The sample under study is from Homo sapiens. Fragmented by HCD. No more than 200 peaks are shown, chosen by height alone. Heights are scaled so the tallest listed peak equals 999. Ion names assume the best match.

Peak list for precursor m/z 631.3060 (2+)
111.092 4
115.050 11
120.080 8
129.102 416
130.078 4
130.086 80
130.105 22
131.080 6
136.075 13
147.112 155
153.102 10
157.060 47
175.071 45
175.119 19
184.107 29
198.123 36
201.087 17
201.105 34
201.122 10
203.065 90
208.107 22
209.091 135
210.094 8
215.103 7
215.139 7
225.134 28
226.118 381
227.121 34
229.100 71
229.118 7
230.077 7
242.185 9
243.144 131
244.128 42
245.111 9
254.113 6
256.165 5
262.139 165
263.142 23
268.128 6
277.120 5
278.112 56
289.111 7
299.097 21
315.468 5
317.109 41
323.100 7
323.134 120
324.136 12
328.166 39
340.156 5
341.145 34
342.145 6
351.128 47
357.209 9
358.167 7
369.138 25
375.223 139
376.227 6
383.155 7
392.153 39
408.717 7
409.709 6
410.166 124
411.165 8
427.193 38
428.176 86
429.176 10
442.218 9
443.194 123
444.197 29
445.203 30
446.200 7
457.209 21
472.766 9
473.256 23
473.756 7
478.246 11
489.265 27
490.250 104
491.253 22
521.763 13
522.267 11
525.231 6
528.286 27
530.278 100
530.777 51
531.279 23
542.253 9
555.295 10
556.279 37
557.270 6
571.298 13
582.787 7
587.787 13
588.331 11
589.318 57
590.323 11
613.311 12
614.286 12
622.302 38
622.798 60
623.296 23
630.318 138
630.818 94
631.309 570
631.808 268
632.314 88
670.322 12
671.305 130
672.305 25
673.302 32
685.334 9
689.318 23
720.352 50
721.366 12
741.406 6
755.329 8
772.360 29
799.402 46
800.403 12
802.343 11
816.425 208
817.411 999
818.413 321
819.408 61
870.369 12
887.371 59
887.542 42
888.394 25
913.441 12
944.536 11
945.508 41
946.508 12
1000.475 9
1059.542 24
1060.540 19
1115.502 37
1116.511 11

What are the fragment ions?
147.11 -> y1, 262.14 -> y2, 375.22 -> y3, 490.25 -> y4, 589.32 -> y5, 720.35 -> y6, 817.41 -> y7, 945.51 -> y8, 473.26 -> y8^2, 1059.54 -> y9, 530.28 -> y9^2, 587.79 -> y10^2, 203.07 -> b2, 317.11 -> b3, 445.20 -> b4, 542.25 -> b5, 673.30 -> b6, 772.36 -> b7, 1000.48 -> b9, 1115.50 -> b10, 129.10 -> y1-H2O, 130.09 -> y1-NH3, 244.13 -> y2-H2O, 245.11 -> y2-NH3, 357.21 -> y3-H2O, 799.40 -> y7-H2O, 521.76 -> y9-NH3^2, 299.10 -> b3-H2O, 427.19 -> b4-H2O, 428.18 -> b4-NH3, 525.23 -> b5-NH3, 870.37 -> b8-NH3, 175.07 -> a2, 289.11 -> a3, 622.30 -> precursor-H2O^2, 622.80 -> precursor-NH3^2, 631.31 -> precursor^2, 201.11 -> int(PM-CO), 201.12 -> int(N[Deamidated]L-CO), 215.10 -> int(VN[Deamidated]), 229.10 -> int(PM), 229.12 -> int(N[Deamidated]L), 230.08 -> int(DN), 243.14 -> int(NK), 328.17 -> int(PMV), 443.19 -> int(PMVN[Deamidated]), 556.28 -> int(PMVN[Deamidated]L), 671.31 -> int(PMVN[Deamidated]LD), 130.11 -> y1-H2O iso1, 263.14 -> y2 iso1, 376.23 -> y3 iso1, 429.18 -> b4-NH3 iso1, 444.20 -> int(PMVN[Deamidated]) iso1, 473.76 -> y8^2 iso1, 491.25 -> y4 iso1, 522.27 -> y9-NH3^2 iso1, 530.78 -> y9^2 iso1, 531.28 -> y9^2 iso2, 590.32 -> y5 iso1, 623.30 -> precursor-NH3^2 iso1, 631.81 -> precursor^2 iso1, 632.31 -> precursor^2 iso2, 672.31 -> int(PMVN[Deamidated]LD) iso1, 800.40 -> y7-H2O iso1, 818.41 -> y7 iso1, 946.51 -> y8 iso1, 1060.54 -> y9 iso1, 1116.51 -> b10 iso1

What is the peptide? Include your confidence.
#1 SDNKPMVN[Deamidated]LDK (0.99)